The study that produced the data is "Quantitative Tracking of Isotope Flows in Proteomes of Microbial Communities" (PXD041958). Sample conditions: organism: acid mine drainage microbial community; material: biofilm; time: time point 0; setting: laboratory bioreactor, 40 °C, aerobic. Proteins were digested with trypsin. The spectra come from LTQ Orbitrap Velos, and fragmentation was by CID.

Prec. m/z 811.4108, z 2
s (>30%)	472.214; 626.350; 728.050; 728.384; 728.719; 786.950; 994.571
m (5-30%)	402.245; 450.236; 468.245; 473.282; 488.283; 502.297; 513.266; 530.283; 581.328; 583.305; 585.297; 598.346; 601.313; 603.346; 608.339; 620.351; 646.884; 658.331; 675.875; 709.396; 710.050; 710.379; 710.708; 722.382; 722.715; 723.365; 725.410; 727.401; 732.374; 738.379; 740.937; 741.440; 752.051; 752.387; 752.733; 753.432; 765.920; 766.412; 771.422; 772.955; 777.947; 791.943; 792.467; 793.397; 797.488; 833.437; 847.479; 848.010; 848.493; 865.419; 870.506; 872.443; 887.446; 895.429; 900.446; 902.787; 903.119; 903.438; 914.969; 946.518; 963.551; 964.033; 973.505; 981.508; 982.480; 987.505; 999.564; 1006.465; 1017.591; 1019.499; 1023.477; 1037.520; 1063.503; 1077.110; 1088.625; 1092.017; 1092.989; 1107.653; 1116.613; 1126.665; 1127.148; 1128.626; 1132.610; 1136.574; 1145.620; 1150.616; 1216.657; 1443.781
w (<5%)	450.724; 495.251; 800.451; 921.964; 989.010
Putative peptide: EGLSVLQYFISTHGA
Assignment confidence: 99%
Modifications: none; Molecular formula: C74H112N18O23; Precursor mass error: -4.8 ppm; Backbone bonds with an ion: 7 of 14; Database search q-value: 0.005; Observed mass: 1620.807 Da
Peak annotations: y5 (472.214), y10 (1136.574), y7 (732.374), y8 (895.429), y9 (1023.477), b10 (1150.616), y6 (585.297), b7-NH3 (710.379), b6-H2O (581.328), b10-H2O (1132.610), b5-H2O (468.245), b8-H2O (872.443), b13²⁺ (738.379), b7-H2O (709.396), b9 (1037.520), b7 (727.401), y9-NH3 (1006.465)